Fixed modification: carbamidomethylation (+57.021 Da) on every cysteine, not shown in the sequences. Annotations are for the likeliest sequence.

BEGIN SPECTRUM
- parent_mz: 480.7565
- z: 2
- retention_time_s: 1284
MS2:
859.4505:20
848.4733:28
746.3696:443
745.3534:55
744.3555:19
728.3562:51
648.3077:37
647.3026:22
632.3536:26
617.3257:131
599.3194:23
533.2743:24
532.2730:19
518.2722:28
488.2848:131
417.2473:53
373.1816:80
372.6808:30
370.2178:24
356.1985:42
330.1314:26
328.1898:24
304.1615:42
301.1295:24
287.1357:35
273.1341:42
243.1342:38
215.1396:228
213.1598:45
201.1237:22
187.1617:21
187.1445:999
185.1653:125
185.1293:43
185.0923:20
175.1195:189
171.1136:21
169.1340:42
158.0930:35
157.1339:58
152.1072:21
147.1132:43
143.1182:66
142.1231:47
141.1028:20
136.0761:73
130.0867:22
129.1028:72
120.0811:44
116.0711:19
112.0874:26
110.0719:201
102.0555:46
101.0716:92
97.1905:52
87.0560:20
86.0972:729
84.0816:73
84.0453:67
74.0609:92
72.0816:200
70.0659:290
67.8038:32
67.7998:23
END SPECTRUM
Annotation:
175.12  y1 +R
304.16  y2 +E
417.25  y3 +I
488.28  y4 +A
617.33  y5 +E
746.37  y6 +E
859.45  y7 +L
215.14  b2 +TL
158.09  y1-NH3
287.14  y2-NH3
599.32  y5-H2O
728.36  y6-H2O
74.06  a1
187.14  a2
157.13  int(AI-CO)
185.13  int(AI)
243.13  int(LE)
330.13  int(EEA)
84.05  imm. E-H2O
86.10  imm. L/I
102.06  imm. E
112.09  imm. R-NH3
Sequences that fit: {"TLEEAIER": "99%"}
Chemical formula: C40H69N11O16; Calculated monoisotopic mass: 959.4924 Da; Error: +6.3 ppm; Intensity explained: 61%; Order not fixed by the main ion series: none

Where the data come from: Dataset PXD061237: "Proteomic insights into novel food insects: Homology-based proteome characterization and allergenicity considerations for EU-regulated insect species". Conditions of this sample: material: dried whole insect powder. The protein sample was treated with trypsin for digestion. The measurements were made on Q Exactive HF.